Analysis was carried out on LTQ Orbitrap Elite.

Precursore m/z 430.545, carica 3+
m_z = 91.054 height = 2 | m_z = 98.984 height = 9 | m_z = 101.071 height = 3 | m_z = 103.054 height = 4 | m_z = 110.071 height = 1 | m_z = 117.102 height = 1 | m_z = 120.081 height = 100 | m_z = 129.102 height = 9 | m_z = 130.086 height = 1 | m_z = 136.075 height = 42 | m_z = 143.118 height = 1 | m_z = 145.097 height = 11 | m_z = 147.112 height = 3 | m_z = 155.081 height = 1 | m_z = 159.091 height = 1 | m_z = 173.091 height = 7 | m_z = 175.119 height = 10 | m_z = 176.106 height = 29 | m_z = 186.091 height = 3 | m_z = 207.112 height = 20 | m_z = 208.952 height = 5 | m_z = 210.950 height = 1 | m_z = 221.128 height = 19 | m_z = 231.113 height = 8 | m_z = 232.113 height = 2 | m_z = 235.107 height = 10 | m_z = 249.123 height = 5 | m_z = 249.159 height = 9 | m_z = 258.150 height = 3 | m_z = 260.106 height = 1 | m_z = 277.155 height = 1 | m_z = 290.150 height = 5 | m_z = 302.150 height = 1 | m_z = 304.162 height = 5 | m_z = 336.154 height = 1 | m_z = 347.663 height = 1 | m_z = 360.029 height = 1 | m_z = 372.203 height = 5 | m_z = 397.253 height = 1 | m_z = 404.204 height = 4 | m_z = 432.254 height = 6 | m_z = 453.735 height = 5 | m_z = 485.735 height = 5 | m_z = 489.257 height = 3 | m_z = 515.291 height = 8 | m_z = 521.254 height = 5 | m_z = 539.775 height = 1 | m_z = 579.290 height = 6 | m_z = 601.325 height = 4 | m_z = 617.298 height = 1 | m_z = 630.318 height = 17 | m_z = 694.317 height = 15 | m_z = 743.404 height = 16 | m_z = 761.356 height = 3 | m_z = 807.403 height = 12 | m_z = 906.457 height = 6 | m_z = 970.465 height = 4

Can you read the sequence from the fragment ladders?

The precursor ion (m/z 430.545, charge 3+) has a neutral mass of 1288.613 Da.

y fragments, read from the C-terminus, starting with one water and one proton (19.018):
y1 175.119: +156.101 = R
y2 304.162: +129.043 = E
y3 432.254: +128.092 = K
y4 579.290: +147.036 = M(+15.99)
y5 694.317: +115.027 = D
y6 807.403: +113.086 = L/I
y7 970.465: +163.062 = Y
Difference between MH+ and the last y ion: 319.16 = a gap, perhaps R + Y

Putting the steps together: [319.16]YLDM(+15.99)KER. This is not a full sequence. L stands for leucine or isoleucine, which have the same mass.

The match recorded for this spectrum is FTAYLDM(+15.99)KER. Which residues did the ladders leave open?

319.16 Da is FTA, whose residues add up to 319.153.
Total: 1288.612 Da calculated, 1288.613 Da from the precursor.

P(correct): 0.99
Matched peaks:
m/z 120.08: F immonium
m/z 136.08: Y immonium
m/z 145.10: internal TA-CO
m/z 155.08: internal TA-H2O
m/z 173.09: internal TA
m/z 175.12: y(1)
m/z 207.11: internal AY-CO
m/z 221.13: a(2)
m/z 231.11: b(2)-H2O
m/z 232.11: b(2)-H2O M+1
m/z 235.11: internal AY
m/z 249.12: b(2)
m/z 249.16: internal YL-CO
m/z 258.15: y(4)-CH4SO(2+)
m/z 277.16: internal YL
m/z 290.15: y(4)(2+)
m/z 302.15: b(3)-H2O
m/z 304.16: y(2)
m/z 336.15: internal TAY
m/z 347.66: y(5)(2+)
m/z 372.20: y(6)-CH4SO(2+)
m/z 404.20: y(6)(2+)
m/z 432.25: y(3)
m/z 453.74: y(7)-CH4SO(2+)
m/z 485.74: y(7)(2+)
m/z 489.26: y(8)-CH4SO(2+)
m/z 515.29: y(4)-CH4SO
m/z 521.25: y(8)(2+)
m/z 579.29: y(4)
m/z 630.32: y(5)-CH4SO
m/z 694.32: y(5)
m/z 743.40: y(6)-CH4SO
m/z 807.40: y(6)
m/z 906.46: y(7)-CH4SO
m/z 970.47: y(7)